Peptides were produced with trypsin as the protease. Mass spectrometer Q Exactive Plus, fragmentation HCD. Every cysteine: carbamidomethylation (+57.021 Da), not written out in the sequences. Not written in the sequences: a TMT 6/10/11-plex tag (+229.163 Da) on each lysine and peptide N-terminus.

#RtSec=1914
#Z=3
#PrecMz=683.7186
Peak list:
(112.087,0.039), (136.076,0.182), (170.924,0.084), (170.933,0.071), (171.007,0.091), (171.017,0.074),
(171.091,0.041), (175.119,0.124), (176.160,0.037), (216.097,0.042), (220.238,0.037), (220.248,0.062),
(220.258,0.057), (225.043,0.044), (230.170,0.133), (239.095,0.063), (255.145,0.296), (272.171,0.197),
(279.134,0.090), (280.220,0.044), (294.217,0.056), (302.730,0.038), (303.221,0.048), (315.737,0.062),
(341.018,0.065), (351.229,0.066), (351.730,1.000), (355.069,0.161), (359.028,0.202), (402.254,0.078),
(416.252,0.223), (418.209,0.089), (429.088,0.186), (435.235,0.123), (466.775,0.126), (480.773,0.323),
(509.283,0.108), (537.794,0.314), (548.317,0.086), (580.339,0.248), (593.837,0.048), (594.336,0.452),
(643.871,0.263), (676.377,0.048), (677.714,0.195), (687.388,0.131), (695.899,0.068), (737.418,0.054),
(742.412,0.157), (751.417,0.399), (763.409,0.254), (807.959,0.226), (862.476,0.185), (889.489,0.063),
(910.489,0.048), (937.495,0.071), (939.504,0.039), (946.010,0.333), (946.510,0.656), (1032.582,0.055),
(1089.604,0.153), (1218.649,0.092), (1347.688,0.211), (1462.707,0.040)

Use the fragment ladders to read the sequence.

The precursor m/z of 683.7186 at charge 3+ translates to a neutral mass of 2048.134 Da.

The y ions, taken from the C-terminus, build up from water plus a proton (19.018):
y1 175.119: +156.101 = R
y2 272.171: +97.052 = P
y3 435.235: +163.064 = Y
y4 548.317: +113.082 = L/I
y5 676.377: +128.060 = Q
y6 763.409: +87.032 = S
y7 862.476: +99.067 = V
y9 1032.582: +170.106 = possibly A + V, or G + L/I
y10 1089.604: +57.022 = G
y11 1218.649: +129.045 = E
y12 1347.688: +129.039 = E
y13 1462.707: +115.019 = D
Gap from the last y ion to MH+: 586.43 = K(+229.16) with the terminal +229.16

Result: KDEEG[170.106]VSQLYPR, incomplete where a mass is shown. Each L may be isoleucine.

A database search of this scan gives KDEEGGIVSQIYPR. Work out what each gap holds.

GI weighs 170.106, for the gap of 170.106.
Calculated mass 2048.131 Da; observed 2048.134 Da.

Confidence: confident
Assignments: [(112.087, "immonium R-NH3"), (136.076, "immonium Y"), (175.119, "y1"), (216.097, "internal SQ"), (230.170, "whole tag"), (255.145, "y2-NH3"), (272.171, "y2"), (294.217, "b1++"), (351.730, "b2++"), (416.252, "b3++"), (418.209, "y3-NH3"), (435.235, "y3"), (480.773, "b4++"), (509.283, "b5++"), (537.794, "b6++"), (548.317, "y4"), (594.336, "b7++"), (643.871, "b8++"), (676.377, "y5"), (677.714, "precursor-H2O+++"), (687.388, "b9++"), (742.412, "b10-H2O++"), (751.417, "b10++"), (763.409, "y6"), (807.959, "b11++"), (862.476, "y7"), (889.489, "b12++"), (1032.582, "y9"), (1089.604, "y10"), (1218.649, "y11"), (1347.688, "y12"), (1462.707, "y13")]